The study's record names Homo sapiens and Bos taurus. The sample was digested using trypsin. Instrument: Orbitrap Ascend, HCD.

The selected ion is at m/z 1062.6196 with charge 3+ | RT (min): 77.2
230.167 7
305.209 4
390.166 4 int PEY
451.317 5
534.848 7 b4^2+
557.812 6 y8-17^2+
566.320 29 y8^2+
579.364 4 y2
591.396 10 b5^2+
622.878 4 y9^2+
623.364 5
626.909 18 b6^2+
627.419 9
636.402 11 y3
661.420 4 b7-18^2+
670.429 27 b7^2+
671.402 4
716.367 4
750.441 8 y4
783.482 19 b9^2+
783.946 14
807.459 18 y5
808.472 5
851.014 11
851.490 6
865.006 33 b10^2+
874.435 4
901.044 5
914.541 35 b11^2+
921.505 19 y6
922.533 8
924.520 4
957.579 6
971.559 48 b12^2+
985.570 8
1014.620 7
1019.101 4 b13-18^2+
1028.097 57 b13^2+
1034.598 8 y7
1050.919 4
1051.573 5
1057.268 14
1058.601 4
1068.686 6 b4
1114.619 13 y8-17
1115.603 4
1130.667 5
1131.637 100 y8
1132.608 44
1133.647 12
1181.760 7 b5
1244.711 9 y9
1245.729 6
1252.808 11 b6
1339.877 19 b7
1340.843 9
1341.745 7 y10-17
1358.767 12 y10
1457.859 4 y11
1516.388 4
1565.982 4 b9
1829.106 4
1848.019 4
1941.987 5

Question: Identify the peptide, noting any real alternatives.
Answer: [TMTpro]-LK[TMTpro]AFLASPEYVNLPINGNGK[TMTpro]Q
ID confidence: 99%
Not ruled out: none found